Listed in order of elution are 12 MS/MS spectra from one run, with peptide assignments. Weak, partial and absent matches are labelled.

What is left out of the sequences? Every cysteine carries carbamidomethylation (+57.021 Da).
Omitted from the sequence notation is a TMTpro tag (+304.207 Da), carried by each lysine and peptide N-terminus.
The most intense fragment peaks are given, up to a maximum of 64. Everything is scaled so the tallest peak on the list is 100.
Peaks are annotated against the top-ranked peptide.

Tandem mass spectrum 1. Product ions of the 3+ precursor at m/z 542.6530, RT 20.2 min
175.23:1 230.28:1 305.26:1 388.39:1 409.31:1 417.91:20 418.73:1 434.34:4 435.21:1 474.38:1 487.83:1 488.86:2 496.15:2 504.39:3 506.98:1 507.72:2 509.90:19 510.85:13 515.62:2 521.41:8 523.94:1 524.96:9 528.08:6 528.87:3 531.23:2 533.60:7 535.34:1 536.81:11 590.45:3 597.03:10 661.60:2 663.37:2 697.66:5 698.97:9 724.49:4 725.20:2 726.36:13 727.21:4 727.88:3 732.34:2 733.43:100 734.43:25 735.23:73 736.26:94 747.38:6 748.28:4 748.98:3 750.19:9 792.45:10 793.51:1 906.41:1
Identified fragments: y4^2+ (417.91); y7^2+ +TQE (597.03); b1 +E (434.34); b3 +TQ (663.37); b4 +E (792.45); b7^2+ +NIK (726.36); y2-NH3 (590.45); p-H2O^3+ (536.81); b1 M+1 (435.21); b4 M+1 (793.51)
Hits: {"ETQENIKR": "90%"}
Error: -1.3 ppm; Measured neutral mass: 1624.937 Da; Order not shown by the fragments: T2-Q3, N5-K7

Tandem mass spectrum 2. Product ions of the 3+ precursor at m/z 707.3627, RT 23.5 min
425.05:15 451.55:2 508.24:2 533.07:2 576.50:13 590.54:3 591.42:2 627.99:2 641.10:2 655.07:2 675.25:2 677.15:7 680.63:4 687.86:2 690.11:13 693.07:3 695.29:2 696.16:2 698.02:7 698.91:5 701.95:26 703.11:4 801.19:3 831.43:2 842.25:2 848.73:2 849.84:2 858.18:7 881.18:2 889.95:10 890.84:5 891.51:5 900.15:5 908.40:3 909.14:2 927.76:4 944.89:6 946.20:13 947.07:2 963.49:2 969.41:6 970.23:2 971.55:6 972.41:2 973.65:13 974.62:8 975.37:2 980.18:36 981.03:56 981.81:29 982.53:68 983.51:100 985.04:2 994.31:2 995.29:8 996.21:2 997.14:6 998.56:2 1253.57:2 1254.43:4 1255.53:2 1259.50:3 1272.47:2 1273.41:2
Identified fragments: y4^2+ (425.05); y6^2+ +SE (533.07); y7^2+ +S (576.50); y10^2+ +CCE (801.19); y11^2+ +N (858.18); b5 (969.41); b8 +SSE (1272.47); b11^2+ +QIK (973.65); b5 M+1 (970.23)
Hits: {"TNCCESSEQIKR": "90%"}
Error: +0.7 ppm; Measured neutral mass: 2119.066 Da; Order not shown by the fragments: C3-E5, S7-E8, Q9-K11

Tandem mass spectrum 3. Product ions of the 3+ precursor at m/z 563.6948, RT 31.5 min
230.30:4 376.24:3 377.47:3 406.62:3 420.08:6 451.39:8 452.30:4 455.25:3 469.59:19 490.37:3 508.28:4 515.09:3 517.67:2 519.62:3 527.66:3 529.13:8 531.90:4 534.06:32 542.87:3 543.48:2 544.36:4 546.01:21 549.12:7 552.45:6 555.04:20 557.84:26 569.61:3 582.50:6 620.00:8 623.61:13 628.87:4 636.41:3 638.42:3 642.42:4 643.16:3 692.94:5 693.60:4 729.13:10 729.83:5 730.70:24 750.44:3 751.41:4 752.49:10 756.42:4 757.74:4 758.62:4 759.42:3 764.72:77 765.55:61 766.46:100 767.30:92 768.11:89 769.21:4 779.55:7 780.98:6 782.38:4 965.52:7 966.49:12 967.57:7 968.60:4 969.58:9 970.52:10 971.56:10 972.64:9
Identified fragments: y1 +K (451.39); y2 +T (552.45); y3 +A (623.61); y4 +E (752.49); y6^2+ +KV (642.42); b3^2+ +TKV (469.59); b4^2+ +E (534.06); b6^2+ +AT (620.00); p-H2O^3+ (557.84)
Hits: {"TKVEATK": "90%"}
Error: -1.7 ppm; Measured neutral mass: 1688.063 Da; Order not shown by the fragments: K2-V3

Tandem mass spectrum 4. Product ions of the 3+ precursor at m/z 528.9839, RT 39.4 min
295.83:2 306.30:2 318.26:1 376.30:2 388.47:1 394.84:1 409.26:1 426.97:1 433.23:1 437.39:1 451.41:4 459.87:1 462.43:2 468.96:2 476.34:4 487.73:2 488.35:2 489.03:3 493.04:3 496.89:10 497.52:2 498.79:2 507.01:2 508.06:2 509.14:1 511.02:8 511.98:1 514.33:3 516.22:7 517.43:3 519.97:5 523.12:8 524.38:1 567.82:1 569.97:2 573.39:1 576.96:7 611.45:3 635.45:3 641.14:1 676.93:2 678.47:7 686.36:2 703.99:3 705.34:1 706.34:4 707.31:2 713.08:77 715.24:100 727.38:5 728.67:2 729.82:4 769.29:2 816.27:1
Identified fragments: y1 +K (451.41); y2 +C (611.45)
Hits: {"REILGTCK": "90%"}
Error: -1.0 ppm; Measured neutral mass: 1583.930 Da; Order not shown by the fragments: R1-T6

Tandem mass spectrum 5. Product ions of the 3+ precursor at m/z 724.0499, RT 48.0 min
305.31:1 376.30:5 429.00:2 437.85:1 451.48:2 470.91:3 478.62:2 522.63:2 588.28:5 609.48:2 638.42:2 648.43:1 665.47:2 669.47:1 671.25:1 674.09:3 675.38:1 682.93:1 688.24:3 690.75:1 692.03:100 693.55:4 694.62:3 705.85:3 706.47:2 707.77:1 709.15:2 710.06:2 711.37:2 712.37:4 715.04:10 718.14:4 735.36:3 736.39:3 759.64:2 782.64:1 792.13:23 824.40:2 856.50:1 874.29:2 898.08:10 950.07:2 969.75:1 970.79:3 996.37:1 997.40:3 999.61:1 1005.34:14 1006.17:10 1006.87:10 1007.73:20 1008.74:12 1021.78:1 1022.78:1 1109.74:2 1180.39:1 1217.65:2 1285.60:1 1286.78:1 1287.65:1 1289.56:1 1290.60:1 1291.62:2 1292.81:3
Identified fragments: y8^2+ (470.91); y15^2+ (792.13); y17^2+ +PD (898.08); b1 +A (376.30); b3 +PD (588.28); b11^2+ (665.47); p-H2O^3+ (718.14)
Hits: {"APDGQTVAGEVMGPQRPR": "90%"}
Error: -0.3 ppm; Measured neutral mass: 2169.128 Da; Order not shown by the fragments: P2-D3, G4-E10, M12-R18

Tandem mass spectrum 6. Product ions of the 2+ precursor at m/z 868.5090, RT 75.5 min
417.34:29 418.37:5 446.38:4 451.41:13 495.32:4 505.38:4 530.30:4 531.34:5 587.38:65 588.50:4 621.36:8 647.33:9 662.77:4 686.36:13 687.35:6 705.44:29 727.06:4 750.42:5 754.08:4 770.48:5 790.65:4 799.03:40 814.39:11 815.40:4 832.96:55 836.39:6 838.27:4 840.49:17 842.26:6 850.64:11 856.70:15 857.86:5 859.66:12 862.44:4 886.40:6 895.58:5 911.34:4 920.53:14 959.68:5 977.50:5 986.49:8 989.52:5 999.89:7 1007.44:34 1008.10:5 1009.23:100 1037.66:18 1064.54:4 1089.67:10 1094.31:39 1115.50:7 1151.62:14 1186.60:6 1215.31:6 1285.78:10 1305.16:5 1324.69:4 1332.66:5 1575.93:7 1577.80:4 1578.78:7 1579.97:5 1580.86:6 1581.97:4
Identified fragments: y1 +K (451.41); y3 +AV (621.36); y4 +E (750.42); y7 +PLE (1089.67); y9 +EN (1332.66); b3 +VEN (647.33); b6 +PLE (986.49); b7 +E (1115.50); b9 +AV (1285.78); y5-NH3 (862.44); b5-NH3 (840.49); a2 (505.38); p-H2O^2+ (859.66)
Hits: {"VENPLEEAVK": "90%"}
Error: +1.2 ppm; Measured neutral mass: 1735.003 Da; Order not shown by the fragments: E2-N3, P4-E6, A8-V9

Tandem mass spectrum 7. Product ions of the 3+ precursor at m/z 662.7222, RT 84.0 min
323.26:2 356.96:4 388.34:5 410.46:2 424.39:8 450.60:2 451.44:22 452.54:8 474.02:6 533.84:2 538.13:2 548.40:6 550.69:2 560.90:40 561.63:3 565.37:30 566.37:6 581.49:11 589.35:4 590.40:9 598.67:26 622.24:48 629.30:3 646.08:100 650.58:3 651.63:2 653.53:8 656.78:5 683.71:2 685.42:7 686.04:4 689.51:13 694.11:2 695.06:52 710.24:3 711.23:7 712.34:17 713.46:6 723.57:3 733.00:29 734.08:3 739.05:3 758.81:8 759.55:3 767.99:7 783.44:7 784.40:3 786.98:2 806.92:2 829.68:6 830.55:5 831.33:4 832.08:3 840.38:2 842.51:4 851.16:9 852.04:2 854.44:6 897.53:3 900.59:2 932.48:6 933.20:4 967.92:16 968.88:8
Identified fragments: y1 +K (451.44); y2 +N (565.37); b8^2+ (590.40); b8-H2O^2+ (581.49); a1 (424.39); y2 M+1 (566.37)
Hits: {"FTQTNIGIIENK": "90%"}
Error: +0.3 ppm; Measured neutral mass: 1985.145 Da; Order not shown by the fragments: F1-I8, I9-E10

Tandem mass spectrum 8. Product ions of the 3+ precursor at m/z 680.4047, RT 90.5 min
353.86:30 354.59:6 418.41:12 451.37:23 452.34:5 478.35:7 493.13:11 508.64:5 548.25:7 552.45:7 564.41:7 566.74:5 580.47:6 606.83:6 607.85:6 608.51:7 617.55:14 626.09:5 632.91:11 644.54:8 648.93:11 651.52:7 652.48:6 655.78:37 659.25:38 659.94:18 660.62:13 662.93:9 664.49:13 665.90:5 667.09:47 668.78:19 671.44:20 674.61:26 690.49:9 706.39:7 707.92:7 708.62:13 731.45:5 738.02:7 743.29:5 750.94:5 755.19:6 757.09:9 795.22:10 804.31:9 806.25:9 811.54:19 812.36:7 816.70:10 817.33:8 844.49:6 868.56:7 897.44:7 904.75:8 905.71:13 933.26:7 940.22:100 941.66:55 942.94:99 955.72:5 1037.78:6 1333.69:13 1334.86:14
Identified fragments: y1 +K (451.37); y3 +VR (706.39); y3^2+ (353.86); y6 +SED (1037.78); y10^2+ (690.49); y11^2+ +E (755.19); y12^2+ +L (811.54); b1 +I (418.41); b3 +LE (660.62); b4 +A (731.45); b5 +L (844.49); b10 (1333.69); b10^2+ (667.09); b12^2+ +VR (795.22); b7-H2O^2+ (493.13); b11-H2O^2+ (707.92); p-H2O^3+ (674.61); y1 M+1 (452.34)
Hits: {"ILEALASSEDVRK": "99%"}
Error: +0.2 ppm; Measured neutral mass: 2038.192 Da; Order not shown by the fragments: A6-S7, S8-D10, V11-R12

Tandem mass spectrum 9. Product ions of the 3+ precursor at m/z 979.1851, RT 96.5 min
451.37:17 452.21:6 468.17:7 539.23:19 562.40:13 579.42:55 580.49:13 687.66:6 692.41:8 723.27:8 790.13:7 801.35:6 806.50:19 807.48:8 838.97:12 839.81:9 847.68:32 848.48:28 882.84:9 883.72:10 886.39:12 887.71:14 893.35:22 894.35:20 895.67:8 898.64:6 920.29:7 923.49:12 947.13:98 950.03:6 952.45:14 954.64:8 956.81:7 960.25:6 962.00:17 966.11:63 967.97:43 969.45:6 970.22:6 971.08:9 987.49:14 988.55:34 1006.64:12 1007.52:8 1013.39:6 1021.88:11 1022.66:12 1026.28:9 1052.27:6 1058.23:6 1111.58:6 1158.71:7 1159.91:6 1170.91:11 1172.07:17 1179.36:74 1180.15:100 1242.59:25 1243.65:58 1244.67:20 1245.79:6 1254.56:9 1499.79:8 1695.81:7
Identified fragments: y1 +K (451.37); y2 +Q (579.42); y3 +I (692.41); y4 +N (806.50); y5 +S (893.35); y6 +L (1006.64); y12^2+ (847.68); y13^2+ +A (882.84); b1 +Y (468.17); b2 +A (539.23); b4 +PS (723.27); b5 +Y (886.39); b6 +T (987.49); b9 +PSA (1242.59); b12^2+ +PM(+15.99)D (801.35); b16^2+ (1021.88); b19^2+ +SNI (1179.36); y2-NH3 (562.40); y6-H2O (988.55); y11-H2O^2+ (790.13); b6-H2O (969.45); y1 M+1 (452.21); y2 M+1 (580.49); y4 M+1 (807.48); y6 M+1 (1007.52)
Hits: {"YAPSYTPSAPM(+15.99)DTNLLSNIQK": "99%"}
Error: +1.4 ppm; Measured neutral mass: 2934.533 Da; Order not shown by the fragments: P3-S4, P7-S8, P10-D12, T13-L15

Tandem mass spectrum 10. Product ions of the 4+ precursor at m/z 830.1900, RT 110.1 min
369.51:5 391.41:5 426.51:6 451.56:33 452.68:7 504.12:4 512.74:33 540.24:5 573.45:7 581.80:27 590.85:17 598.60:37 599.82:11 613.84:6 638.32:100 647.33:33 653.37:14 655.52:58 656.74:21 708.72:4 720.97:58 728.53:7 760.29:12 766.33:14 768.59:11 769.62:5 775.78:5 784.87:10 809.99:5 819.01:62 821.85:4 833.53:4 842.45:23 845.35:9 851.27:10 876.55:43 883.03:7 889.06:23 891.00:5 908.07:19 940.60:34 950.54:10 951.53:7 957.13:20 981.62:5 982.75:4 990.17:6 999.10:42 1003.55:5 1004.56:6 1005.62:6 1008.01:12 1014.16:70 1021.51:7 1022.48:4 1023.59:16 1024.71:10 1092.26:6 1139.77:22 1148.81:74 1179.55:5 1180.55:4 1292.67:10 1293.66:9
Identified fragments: y1 +K (451.56); y2 +F (598.60); y3 +G (655.52); y4 +L (768.59); y7 +PSA (1023.59); y7^2+ (512.74); y10^2+ +PAI (653.37); b5 (950.54); b6 +A (1021.51); b8 +GT (1179.55); b9 +L (1292.67); b6-H2O (1003.55); a1 (391.41); y1 M+1 (452.68); y4 M+1 (769.62); b5 M+1 (951.53); b6 M+1 (1022.48); y7 M+1 (1024.71); b8 M+1 (1180.55); b9 M+1 (1293.66)
Hits: {"NECLEAGTLFQDPSFPAIPSALGFK": "99%"}
Error: +0.3 ppm; Measured neutral mass: 3316.731 Da; Order not shown by the fragments: N1-E5, G7-T8, F10-F15, P16-I18, P19-A21

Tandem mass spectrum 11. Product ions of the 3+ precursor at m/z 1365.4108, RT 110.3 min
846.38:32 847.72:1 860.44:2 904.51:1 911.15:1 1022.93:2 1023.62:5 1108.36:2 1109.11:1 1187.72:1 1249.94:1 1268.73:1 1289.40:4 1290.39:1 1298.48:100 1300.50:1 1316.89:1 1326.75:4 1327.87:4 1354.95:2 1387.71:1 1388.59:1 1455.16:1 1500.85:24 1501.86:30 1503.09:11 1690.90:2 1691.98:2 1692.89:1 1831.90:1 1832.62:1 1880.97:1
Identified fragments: y12 (1326.75); y16 (1690.90); y16^2+ (846.38); y22^2+ (1108.36); b9 (1187.72); b12 +EAL (1500.85); y26-NH3^2+ (1289.40); y30-H2O^2+ (1501.86); y12 M+1 (1327.87); y16 M+1 (1691.98)
Hits: {"VLDLSGNALEALPPGQGLGPAEPPGLPQLQSLNLSGNR": "60%"}
Measured neutral mass: 4093.211 Da

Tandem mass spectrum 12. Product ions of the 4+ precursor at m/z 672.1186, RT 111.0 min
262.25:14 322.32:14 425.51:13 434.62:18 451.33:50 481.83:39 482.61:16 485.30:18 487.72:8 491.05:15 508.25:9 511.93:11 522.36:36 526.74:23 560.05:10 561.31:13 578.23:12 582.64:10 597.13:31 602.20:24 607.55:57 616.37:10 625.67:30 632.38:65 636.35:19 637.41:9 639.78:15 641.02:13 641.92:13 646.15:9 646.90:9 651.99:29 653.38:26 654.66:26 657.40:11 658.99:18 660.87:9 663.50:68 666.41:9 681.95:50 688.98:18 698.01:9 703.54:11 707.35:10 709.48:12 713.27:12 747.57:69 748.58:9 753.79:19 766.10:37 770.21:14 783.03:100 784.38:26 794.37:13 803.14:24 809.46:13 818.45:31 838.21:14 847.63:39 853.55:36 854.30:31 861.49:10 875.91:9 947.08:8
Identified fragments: y2 +SR (262.25); y4 +FV (508.25); y5 +Q (636.35); y6 +A (707.35); y7 +S (794.37); y12^2+ (582.64); y17^2+ (853.55); b4 (709.48); y5 M+1 (637.41)
Hits: {"SFAVGTLAETIQGLGAASAQFVSR": "90%"}
Error: -0.2 ppm; Measured neutral mass: 2684.445 Da; Order not shown by the fragments: S1-V4, G5-L7, A8-Q12, G13-A17, F21-V22, S23-R24

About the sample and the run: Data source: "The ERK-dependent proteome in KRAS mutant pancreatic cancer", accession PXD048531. Source species: Homo sapiens. The sample: material: cultured cells; health: pancreatic ductal adenocarcinoma (KRAS mutant); extract: total peptides (global proteome); multiplexed conditions: SCH772984 1 uM vs vehicle (DMSO), 1 h and 24 h; fraction: 15. Protease for the digest: trypsin. Precursors were fragmented using CID; instrument: Orbitrap Fusion Lumos. The fragment scans are low resolution (about ±0.5 m/z).